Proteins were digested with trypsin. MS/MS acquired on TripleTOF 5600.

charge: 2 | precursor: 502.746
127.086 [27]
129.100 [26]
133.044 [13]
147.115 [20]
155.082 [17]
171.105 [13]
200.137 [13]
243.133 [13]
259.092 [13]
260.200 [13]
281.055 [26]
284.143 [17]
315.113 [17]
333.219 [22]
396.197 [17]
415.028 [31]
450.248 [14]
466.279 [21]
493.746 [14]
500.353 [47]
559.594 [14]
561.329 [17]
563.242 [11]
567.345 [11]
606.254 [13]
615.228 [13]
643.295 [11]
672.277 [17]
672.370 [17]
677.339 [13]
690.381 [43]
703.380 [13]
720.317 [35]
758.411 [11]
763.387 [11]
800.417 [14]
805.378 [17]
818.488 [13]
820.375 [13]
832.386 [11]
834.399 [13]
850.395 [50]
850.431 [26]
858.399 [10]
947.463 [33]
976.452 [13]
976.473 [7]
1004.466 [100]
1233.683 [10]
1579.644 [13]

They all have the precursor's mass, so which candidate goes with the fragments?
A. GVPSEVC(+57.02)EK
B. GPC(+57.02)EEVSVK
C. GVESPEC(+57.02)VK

B, which is GPC(+57.02)EEVSVK.

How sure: 99%
Fragment annotation: 147.115: y(1); 333.219: y(3); 561.329: y(5); 690.381: y(6); 850.395: y(7); 947.463: y(8); 155.082: b(2); 315.113: b(3); 672.277: b(6); 672.370: y(6)-18; 832.386: y(7)-18; 127.086: a(2); 493.746: precursor-18(2+); 133.044: C(cam) immonium